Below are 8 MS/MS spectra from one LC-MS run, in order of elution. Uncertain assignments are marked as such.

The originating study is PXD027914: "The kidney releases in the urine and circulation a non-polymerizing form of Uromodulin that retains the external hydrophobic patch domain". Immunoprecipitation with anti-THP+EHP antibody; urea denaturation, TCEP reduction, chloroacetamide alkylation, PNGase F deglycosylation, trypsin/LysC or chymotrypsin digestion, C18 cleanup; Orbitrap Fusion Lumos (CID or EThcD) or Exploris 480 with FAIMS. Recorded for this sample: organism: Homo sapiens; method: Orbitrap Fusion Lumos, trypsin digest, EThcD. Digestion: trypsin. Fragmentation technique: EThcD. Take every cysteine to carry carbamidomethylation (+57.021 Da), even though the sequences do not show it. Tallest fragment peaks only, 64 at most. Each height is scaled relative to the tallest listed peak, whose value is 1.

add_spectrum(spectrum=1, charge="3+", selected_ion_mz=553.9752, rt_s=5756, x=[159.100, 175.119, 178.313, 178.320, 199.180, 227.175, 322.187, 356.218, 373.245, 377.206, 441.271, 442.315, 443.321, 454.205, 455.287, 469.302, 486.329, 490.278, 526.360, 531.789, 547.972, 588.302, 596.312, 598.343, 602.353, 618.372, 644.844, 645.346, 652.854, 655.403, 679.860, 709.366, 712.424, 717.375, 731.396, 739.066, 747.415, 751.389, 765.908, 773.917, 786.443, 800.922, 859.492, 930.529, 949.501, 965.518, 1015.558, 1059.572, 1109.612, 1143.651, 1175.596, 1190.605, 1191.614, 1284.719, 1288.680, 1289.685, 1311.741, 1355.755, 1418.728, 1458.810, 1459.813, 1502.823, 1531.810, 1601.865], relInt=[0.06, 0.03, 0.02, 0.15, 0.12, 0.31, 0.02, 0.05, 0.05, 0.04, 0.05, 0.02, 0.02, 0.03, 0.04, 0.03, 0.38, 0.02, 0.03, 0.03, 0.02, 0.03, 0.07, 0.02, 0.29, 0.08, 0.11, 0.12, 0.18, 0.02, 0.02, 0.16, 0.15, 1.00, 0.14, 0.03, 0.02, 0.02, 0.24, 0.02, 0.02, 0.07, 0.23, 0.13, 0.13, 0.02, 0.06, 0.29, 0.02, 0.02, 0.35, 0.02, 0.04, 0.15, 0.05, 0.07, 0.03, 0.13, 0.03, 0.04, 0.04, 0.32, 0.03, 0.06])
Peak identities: {"y1 +R": 175.119, "y2 +F": 322.187, "y4 +PA": 490.278, "y5 +K": 618.372, "y6 +E": 747.415, "y8 +FA": 965.518, "y9^2 +P": 531.789, "y10 +E": 1191.614, "y10^2": 596.312, "y11^2 +L": 652.854, "y12^2 +E": 717.375, "y13^2 +I": 773.917, "z1 +R": 159.100, "z3 +AF": 377.206, "z5 +KP": 602.353, "z6 +E": 731.396, "z8 +FA": 949.501, "z10 +EP": 1175.596, "z10^2": 588.302, "z11 +L": 1288.680, "z11^2": 644.844, "z12^2 +E": 709.366, "z13^2 +I": 765.908, "b2 +LI": 227.175, "b3 +E": 356.218, "b4 +L": 469.302, "b5 +E": 598.343, "c3 +LIE": 373.245, "c4 +L": 486.329, "c6 +EP": 712.424, "c7 +F": 859.492, "c8 +A": 930.529, "c9 +E": 1059.572, "c11 +KP": 1284.719, "c12 +A": 1355.755, "c13 +F": 1502.823, "z11+H": 1289.685, "z12+H": 1418.728, "z13+H": 1531.810, "a2": 199.180, "p-H2O^3": 547.972, "z11^2 isotope": 645.346}
Candidate peptides:
1. LIELEPFAEKPAFR | 0.50
2. LLELEPFAEKPAFR | 0.50
Mass alone cannot separate the I and L versions.

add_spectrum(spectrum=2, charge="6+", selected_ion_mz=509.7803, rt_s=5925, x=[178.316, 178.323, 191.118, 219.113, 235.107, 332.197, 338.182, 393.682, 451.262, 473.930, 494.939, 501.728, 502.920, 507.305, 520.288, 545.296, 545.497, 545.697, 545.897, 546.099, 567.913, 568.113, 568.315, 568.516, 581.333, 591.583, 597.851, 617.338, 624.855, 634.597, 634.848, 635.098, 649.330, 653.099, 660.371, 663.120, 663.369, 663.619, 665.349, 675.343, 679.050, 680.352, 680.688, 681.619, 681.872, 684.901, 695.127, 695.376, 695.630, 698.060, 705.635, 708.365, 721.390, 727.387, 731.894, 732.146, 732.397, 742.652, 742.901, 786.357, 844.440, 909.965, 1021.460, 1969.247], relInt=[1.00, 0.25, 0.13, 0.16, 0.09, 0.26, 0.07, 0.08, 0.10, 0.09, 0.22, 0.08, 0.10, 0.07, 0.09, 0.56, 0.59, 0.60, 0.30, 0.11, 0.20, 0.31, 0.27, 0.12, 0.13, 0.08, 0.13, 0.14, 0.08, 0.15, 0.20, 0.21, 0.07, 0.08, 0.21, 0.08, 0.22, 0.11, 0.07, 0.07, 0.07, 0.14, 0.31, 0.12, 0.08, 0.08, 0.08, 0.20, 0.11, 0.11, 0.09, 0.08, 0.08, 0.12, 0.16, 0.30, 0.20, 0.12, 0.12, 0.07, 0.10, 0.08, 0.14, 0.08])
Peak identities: {"y5": 665.349, "z4": 520.288, "z5 +E": 649.330, "z12^2": 708.365, "b2 +AF": 219.113, "b3 +L": 332.197, "c13^2": 684.901, "c18^3": 660.371, "c19^3 +L": 698.060, "a2": 191.118}
Candidate peptides:
1. AFLPGSLVDVRPVRDTTHLEGKELEFK | 0.90

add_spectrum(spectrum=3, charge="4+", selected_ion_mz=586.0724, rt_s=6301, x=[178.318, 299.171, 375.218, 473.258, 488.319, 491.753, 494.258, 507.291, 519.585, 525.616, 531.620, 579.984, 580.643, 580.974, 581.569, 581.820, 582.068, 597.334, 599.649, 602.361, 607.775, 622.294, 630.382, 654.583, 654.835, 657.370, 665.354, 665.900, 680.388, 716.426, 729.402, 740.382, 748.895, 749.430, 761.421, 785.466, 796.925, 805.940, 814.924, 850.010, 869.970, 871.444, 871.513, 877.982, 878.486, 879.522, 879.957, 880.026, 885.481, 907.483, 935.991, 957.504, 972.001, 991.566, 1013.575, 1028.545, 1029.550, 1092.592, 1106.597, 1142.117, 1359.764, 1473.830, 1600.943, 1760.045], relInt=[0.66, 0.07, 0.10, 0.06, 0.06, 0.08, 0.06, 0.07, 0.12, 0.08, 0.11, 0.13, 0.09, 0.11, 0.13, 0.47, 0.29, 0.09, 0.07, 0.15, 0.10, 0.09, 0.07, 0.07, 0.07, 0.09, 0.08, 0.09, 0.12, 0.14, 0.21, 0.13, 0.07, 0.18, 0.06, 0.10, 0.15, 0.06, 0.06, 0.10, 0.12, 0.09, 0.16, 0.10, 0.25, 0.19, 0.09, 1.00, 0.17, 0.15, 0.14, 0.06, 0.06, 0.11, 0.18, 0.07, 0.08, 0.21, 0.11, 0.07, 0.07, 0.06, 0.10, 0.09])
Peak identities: {"y4": 488.319, "y6 +GG": 602.361, "y7 +F": 749.430, "y7^2": 375.218, "z13^2": 665.354, "b13^2": 740.382, "b14^2 +L": 796.925, "b14^3": 531.620, "b15^3 +F": 580.643, "b16^3 +G": 599.649, "c6": 785.466, "c8 +DL": 1013.575, "c8^2": 507.291, "c13^2": 748.895, "c16^2 +LFG": 907.483, "c17^2 +G": 935.991, "c20^2 +SLL": 1092.592, "p-H2O^4": 581.569, "p-NH3^4": 581.820, "b15^3 isotope": 580.974, "p-NH3^4 isotope": 582.068}
Candidate peptides:
1. KWVKPEDLNPNGTLFGGSLLR | 0.90

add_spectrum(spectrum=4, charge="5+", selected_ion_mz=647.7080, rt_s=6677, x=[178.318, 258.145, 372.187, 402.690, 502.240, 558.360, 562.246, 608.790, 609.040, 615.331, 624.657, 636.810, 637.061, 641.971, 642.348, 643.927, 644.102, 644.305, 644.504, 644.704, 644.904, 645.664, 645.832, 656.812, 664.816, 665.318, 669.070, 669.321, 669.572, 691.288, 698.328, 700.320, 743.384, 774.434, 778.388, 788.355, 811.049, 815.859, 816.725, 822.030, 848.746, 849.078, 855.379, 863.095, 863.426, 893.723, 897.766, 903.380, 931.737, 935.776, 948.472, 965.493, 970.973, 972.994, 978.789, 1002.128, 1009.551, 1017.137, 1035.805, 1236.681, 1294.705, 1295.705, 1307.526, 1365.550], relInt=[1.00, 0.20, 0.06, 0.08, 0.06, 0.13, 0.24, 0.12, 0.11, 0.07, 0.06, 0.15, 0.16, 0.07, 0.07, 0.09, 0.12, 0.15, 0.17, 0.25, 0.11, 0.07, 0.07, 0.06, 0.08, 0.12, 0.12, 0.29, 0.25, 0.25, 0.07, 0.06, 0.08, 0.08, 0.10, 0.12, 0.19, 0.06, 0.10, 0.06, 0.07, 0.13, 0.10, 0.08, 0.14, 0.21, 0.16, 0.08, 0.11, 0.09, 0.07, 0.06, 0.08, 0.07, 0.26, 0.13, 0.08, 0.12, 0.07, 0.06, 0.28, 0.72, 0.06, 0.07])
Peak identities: {"y5": 562.246, "y6 +E": 691.288, "y7^2 +L": 402.690, "y14^2": 815.859, "z7": 788.355, "z8 +D": 903.380, "z11 +MWS": 1307.526, "z18^3": 700.320, "z26^3": 1002.128, "b21^3": 811.049, "b22^3 +L": 848.746, "c5": 558.360, "c7 +DT": 774.434, "c16^3": 624.657, "c20^3": 778.388, "c21^3 +D": 816.725, "c24^3 +LED": 935.776, "c25^3 +E": 978.789, "c27^3 +NG": 1035.805, "b12-NH3^2": 669.321, "p-H2O^5": 644.102, "p-NH3^5": 644.305, "p-NH3^5 isotope": 644.504, "p-NH3^5 2nd isotope": 644.704, "p-NH3^5 3rd isotope": 644.904, "b22^3 isotope": 849.078}
Candidate peptides:
1. ITLVNDTMMTHPIHLHGMWSDLEDENGK | 0.99

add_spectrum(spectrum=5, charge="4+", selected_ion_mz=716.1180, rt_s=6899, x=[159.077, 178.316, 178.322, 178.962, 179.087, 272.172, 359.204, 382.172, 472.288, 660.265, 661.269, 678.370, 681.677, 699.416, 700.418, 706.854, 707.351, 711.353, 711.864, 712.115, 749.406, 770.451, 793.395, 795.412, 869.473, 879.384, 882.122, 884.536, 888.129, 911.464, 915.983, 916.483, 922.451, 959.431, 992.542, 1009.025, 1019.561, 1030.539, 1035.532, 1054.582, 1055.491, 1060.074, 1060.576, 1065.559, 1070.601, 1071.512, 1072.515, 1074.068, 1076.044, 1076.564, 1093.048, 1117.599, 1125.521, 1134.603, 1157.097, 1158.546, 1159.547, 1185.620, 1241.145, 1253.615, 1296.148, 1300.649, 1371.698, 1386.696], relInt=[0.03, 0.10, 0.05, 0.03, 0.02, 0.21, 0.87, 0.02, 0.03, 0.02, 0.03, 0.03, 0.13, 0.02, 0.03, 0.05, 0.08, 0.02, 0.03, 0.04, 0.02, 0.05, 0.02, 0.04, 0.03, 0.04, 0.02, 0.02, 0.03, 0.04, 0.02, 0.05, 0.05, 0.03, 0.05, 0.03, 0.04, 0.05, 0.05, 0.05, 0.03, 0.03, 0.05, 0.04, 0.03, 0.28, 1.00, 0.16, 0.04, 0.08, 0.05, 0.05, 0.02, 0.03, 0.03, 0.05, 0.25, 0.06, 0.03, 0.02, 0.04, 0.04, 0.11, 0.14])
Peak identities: {"y21^3": 795.412, "z6": 678.370, "z7 +D": 793.395, "z9 +LL": 1019.561, "z15^2": 869.473, "z17^2 +FV": 992.542, "z22^2": 1241.145, "c3 +NSY": 382.172, "c8": 879.384, "c10 +FV": 1125.521, "c11 +K": 1253.615, "c16^2": 922.451, "c18^2 +LL": 1035.532, "c19^2 +D": 1093.048, "c20^2 +K": 1157.097, "c24^3": 911.464, "p-NH3^4": 711.864, "p-NH3^4 isotope": 712.115}
Candidate peptides:
1. NSYLGDPDFVKNPIEHLLDKNYAAK | 0.90
Probably co-isolated: NDMEGLANLLSPR [z=2] - y2 272.172, y3 359.204, y4 472.288, b6 660.265, y6 699.416, y7 770.451, b10 1071.512, b11 1158.546

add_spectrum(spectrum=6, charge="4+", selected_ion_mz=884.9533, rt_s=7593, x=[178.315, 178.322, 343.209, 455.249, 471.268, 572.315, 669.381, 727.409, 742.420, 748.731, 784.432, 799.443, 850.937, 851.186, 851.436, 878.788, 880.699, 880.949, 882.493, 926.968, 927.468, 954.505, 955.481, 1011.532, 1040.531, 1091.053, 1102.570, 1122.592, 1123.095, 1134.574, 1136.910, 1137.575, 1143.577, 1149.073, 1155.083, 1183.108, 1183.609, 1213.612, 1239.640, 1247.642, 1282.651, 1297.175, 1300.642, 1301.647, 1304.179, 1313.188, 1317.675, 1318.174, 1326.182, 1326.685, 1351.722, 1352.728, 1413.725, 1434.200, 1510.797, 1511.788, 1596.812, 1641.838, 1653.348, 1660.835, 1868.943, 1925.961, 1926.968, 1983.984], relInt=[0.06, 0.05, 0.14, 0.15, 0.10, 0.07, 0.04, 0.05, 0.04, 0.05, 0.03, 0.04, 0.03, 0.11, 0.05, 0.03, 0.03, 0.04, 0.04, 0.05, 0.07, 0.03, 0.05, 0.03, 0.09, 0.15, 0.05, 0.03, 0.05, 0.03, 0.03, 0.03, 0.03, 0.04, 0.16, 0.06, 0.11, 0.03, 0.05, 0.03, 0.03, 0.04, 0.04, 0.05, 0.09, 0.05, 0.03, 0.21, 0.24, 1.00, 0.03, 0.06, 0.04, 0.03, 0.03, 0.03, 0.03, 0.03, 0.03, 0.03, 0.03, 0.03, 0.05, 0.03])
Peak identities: {"y32^2": 1596.812, "y33^2 +K": 1660.835, "z29^2": 1434.200, "c29^2": 1511.788, "y9-NH3": 799.443, "p-NH3^4": 880.699, "p-NH3^4 isotope": 880.949}
Candidate peptides:
1. TDKPIVVVGSMRPGTAMSADGM[Oxidation]LNLYNAVAVAGSK | 0.25
2. TDKPIVVVGSMRPGTAM[Oxidation]SADGMLNLYNAVAVAGSK | 0.20
3. TDKPIVVVGSM[Oxidation]RPGTAMSADGMLNLYNAVAVAGSK | 0.15
4. something else | 0.40
The site of the modification is ambiguous.
Probably co-isolated: AAQLPPPFDRELSAMEVGGITQPAR [z=3] - y3 343.209, y4 471.268, y5 572.315, y7 742.420

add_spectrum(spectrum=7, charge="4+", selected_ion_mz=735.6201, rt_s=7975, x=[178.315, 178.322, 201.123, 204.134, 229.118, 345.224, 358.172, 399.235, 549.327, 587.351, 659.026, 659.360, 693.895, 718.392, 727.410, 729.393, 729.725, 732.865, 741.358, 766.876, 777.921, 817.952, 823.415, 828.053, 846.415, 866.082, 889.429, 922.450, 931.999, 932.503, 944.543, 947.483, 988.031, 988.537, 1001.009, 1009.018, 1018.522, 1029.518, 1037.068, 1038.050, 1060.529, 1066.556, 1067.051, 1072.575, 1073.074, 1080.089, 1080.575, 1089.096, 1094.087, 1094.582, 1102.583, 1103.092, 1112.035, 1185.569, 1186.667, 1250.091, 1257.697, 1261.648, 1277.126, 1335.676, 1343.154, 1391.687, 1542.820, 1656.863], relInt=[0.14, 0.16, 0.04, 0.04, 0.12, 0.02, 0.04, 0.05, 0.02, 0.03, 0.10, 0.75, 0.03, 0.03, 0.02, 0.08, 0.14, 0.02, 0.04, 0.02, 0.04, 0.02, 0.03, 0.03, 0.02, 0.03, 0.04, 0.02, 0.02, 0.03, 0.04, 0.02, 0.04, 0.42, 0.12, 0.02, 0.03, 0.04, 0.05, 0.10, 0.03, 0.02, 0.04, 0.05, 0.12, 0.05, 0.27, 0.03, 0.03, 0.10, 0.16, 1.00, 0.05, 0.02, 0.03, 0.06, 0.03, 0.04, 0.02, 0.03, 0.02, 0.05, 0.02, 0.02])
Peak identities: {"y3 +AVR": 345.224, "y5 +EL": 587.351, "y13^2": 732.865, "z12": 1391.687, "z16^2": 889.429, "z23^2": 1277.126, "b15^2": 766.876, "b23^3": 828.053, "b26^3 +LAV": 922.450, "c22^2": 1185.569, "c23^2 +E": 1250.091, "z9+H": 1018.522, "z11+H": 1261.648}
Candidate peptides:
1. LADAHPAEDLLSLEGMDKDLAM[Oxidation]ELAVR | 0.80
2. LADAHPAEDLLSLEGM[Oxidation]DKDLAMELAVR | 0.05
The site of the modification is ambiguous.

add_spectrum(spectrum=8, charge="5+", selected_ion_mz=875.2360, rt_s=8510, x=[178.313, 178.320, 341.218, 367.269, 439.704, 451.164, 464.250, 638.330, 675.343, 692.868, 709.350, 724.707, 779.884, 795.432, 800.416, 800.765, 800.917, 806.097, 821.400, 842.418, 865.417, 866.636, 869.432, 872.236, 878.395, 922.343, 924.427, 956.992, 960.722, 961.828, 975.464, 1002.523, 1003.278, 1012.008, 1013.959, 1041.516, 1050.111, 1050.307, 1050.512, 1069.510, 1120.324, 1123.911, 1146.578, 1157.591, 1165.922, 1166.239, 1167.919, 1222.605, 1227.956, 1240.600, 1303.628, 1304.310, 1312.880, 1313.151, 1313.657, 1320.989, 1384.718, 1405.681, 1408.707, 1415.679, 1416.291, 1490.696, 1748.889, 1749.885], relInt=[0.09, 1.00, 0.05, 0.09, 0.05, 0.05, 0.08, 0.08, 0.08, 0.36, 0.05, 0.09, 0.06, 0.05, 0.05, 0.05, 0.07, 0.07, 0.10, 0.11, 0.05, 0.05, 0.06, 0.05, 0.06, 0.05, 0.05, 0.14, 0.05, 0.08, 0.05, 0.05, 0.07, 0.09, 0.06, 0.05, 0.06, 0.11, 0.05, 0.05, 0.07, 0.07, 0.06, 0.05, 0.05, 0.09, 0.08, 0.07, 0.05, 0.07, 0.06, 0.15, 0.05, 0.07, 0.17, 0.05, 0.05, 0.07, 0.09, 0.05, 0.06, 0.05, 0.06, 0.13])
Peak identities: {"y7": 878.395, "y7^2": 439.704, "y17^2": 956.992, "y17^3": 638.330, "y30^3": 1146.578, "z8": 975.464, "z13^2": 779.884, "z26^3": 961.828, "c4": 464.250, "c7 +SAS": 709.350, "c17^2": 924.427, "c39^3": 1405.681, "y18-H2O^2": 1012.008}
Candidate peptides:
1. LADFSASTAAM[Oxidation]DLYKDNFAVLAQPGIAKPQTELPADYEQR | 0.90